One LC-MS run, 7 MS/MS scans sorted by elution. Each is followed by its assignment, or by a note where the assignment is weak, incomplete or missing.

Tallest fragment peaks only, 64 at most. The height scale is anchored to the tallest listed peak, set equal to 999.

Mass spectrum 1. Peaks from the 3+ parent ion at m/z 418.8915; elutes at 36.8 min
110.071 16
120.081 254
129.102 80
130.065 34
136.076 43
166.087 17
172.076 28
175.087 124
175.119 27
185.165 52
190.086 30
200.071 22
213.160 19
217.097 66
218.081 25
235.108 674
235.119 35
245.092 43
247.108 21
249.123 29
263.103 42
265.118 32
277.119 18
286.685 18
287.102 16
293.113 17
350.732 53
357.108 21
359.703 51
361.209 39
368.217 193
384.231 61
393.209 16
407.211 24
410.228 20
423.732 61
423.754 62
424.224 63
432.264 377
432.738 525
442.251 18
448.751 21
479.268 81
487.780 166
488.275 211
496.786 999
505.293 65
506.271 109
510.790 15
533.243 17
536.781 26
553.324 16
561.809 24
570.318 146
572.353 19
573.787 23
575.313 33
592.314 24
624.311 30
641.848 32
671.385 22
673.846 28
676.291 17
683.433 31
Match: DFEYIRRQK
Probability correct: 0.95
Theoretical neutral mass: 1253.6517 Da | Species: Homo sapiens | Neutral mass: 1253.653 Da
Peak assignments: F immonium at 120.081; y1-H2O at 129.102; Y immonium at 136.076; a2 at 235.108; b2-H2O at 245.092; internal FE-CO at 249.123; b2 at 263.103; internal EY-CO at 265.118; internal FE at 277.119; internal EY at 293.113; y5++ at 350.732; y6-NH3++ at 423.754; y6++ at 432.264; y7-H2O++ at 487.780; y7-NH3++ at 488.275; y7++ at 496.786; y8-NH3++ at 561.809; y8++ at 570.318; y5-NH3 at 683.433

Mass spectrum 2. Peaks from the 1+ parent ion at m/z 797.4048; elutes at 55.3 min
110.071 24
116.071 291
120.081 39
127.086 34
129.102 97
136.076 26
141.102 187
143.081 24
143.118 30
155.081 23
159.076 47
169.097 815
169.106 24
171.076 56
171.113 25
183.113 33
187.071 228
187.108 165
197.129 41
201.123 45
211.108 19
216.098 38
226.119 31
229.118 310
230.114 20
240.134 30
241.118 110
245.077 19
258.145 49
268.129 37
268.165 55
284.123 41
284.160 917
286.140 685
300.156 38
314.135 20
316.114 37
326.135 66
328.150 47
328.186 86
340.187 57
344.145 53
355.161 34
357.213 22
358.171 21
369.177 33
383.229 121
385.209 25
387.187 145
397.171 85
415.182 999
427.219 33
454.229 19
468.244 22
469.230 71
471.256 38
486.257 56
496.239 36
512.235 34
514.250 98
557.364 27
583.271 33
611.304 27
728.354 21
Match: DAVEVPAP
Probability correct: 0.95
Theoretical neutral mass: 796.3967 Da | Species: Homo sapiens | Neutral mass: 796.398 Da
Peak assignments: y1 at 116.071; internal AV-CO at 143.118; a2 at 159.076; y2-H2O at 169.097; internal AV at 171.113; b2 at 187.071; y2 at 187.108; internal VP at 197.129; internal VE-CO at 201.123; internal VE-H2O at 211.108; internal VE at 229.118; a3 at 258.145; internal VPA at 268.165; y3 at 284.160; b3 at 286.140; internal AVE at 300.156; internal VEV at 328.186; y4 at 383.229; a4 at 387.187; b4-H2O at 397.171; b4 at 415.182; a5 at 486.257; b5-H2O at 496.239; b5 at 514.250; b6 at 611.304

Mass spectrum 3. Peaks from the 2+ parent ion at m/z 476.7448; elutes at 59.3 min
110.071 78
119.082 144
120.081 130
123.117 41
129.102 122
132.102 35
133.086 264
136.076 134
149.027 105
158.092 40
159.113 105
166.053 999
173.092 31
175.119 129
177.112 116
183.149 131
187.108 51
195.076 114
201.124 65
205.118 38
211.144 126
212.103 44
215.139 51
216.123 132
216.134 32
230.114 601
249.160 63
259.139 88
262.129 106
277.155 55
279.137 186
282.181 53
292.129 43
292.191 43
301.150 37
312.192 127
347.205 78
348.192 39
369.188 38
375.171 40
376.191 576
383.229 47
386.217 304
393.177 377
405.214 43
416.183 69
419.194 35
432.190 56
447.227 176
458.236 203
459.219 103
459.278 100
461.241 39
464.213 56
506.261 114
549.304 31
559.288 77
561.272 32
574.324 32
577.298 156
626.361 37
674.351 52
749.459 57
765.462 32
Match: TQYIAPLM[Oxidation]
Probability correct: 0.98
Theoretical neutral mass: 951.4736 Da | Species: Homo sapiens | Neutral mass: 951.475 Da
Peak assignments: Y immonium at 136.076; y1 at 166.053; internal PL-CO at 183.149; internal PL at 211.144; b2-H2O at 212.103; y2-CH4SO at 215.139; b2 at 230.114; internal YI-CO at 249.160; internal YI at 277.155; y2 at 279.137; internal IAP at 282.181; internal QY at 292.129; y3-CH4SO at 312.192; internal YIA at 348.192; y3 at 376.191; y4-CH4SO at 383.229; b3 at 393.177; internal QYI at 405.214; y4 at 447.227; b4 at 506.261; a5 at 549.304; b5-H2O at 559.288; b5 at 577.298; b6 at 674.351

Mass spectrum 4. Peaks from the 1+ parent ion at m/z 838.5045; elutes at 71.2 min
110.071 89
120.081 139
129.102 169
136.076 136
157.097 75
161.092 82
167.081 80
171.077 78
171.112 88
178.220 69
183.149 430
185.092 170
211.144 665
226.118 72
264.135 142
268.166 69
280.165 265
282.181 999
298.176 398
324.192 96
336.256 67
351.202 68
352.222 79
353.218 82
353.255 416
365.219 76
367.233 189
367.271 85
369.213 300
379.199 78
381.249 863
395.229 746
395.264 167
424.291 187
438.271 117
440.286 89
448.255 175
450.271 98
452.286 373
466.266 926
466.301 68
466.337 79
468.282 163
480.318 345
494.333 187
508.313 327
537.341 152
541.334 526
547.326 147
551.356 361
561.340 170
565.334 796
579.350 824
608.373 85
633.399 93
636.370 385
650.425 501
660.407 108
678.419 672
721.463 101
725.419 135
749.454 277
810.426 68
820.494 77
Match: LPSPLAVAA
Probability correct: 0.98
Theoretical neutral mass: 837.4960 Da | Species: Homo sapiens | Neutral mass: 837.497 Da
Peak assignments: y2 at 161.092; a2 at 183.149; b2 at 211.144; internal PLA at 282.181; b3 at 298.176; a4 at 367.233; internal SPLA at 369.213; internal PLAV at 381.249; b4 at 395.229; internal PLAVA at 452.286; internal PSPLA at 466.266; a5 at 480.318; b5 at 508.313; y6 at 541.334; a6 at 551.356; b6-H2O at 561.340; internal PSPLAV at 565.334; b6 at 579.350; a7 at 650.425; b7-H2O at 660.407; b7 at 678.419; a8 at 721.463; y8 at 725.419; b8 at 749.454; p-H2O at 820.494

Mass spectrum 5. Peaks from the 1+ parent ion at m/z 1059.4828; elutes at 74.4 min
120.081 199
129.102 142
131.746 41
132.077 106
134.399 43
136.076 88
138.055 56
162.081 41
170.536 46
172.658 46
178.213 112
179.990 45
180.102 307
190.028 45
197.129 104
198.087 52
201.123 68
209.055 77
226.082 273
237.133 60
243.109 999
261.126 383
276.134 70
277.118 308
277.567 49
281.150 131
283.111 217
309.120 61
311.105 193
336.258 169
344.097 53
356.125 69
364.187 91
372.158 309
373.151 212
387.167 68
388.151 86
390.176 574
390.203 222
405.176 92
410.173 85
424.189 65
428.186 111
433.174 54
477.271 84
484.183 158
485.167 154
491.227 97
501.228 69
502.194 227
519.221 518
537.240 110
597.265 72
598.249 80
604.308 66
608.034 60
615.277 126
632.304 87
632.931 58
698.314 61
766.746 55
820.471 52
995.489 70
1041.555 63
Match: NQFELM[Oxidation]YV
Probability correct: 0.95
Theoretical neutral mass: 1058.4743 Da | Species: Homo sapiens | Neutral mass: 1058.476 Da
Peak assignments: F immonium at 120.081; Y immonium at 136.076; b2 at 243.109; y2 at 281.150; y3-CH4SO at 364.187; internal QFE-H2O at 387.167; b3 at 390.176; internal FEL at 390.203; internal QFE at 405.176; y3-H2O at 410.173; internal LM[Oxidation]Y at 424.189; y3 at 428.186; y4-CH4SO at 477.271; a4 at 491.227; b4-NH3 at 502.194; b4 at 519.221; internal FELM[Oxidation] at 537.240; a5 at 604.308; b5-NH3 at 615.277; b5 at 632.304; p-CH4SO at 995.489

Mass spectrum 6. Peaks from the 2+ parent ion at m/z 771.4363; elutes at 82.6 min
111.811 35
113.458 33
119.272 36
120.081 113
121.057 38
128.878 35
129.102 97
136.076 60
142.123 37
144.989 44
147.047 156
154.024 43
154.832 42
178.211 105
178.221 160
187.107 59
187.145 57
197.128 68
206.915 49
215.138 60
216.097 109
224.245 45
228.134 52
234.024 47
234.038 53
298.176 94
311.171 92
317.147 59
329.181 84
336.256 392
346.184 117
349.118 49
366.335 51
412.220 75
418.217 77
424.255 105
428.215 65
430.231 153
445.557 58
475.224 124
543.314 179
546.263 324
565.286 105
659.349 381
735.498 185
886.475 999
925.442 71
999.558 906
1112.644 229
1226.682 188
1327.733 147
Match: no reliable match
Neutral mass: 1540.858 Da

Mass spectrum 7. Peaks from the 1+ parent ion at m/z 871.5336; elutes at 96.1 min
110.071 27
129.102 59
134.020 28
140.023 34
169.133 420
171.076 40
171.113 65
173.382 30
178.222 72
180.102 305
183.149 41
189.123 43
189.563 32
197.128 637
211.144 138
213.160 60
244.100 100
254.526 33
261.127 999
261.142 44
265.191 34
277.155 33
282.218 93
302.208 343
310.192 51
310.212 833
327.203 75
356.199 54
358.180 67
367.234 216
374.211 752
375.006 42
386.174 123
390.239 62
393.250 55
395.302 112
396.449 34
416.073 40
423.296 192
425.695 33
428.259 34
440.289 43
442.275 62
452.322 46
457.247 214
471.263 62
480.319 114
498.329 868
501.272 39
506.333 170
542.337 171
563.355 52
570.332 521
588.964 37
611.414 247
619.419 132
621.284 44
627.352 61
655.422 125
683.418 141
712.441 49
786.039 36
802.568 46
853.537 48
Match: IM[Oxidation]LPVLGI
Probability correct: 0.90
Theoretical neutral mass: 870.5249 Da | Species: Homo sapiens | Neutral mass: 870.526 Da
Peak assignments: y2-H2O at 171.113; internal LP-CO at 183.149; y2 at 189.123; b2-CH4SO at 197.128; internal LP at 211.144; internal VL at 213.160; b2 at 261.127; y3 at 302.208; b3-CH4SO at 310.212; internal M[Oxidation]LP at 358.180; internal PVLG at 367.234; b3 at 374.211; internal LPVL at 423.296; internal M[Oxidation]LPV at 457.247; b4 at 471.263; y5 at 498.329; b5-CH4SO at 506.333; a5 at 542.337; b5 at 570.332; y6 at 611.414; b6-CH4SO at 619.419; a6 at 655.422; b6 at 683.418

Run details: The specimen is from Homo sapiens. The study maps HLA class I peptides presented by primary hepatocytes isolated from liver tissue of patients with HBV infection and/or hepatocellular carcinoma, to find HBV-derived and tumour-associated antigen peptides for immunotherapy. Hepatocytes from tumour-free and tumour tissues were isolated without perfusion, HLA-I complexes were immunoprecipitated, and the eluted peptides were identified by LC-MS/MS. Recorded for this sample: extract: HLA-I bound peptides (immunoprecipitation). The analysis was done without digesting the sample with a protease. Fragment spectra were generated by HCD and measured on Orbitrap Fusion Lumos.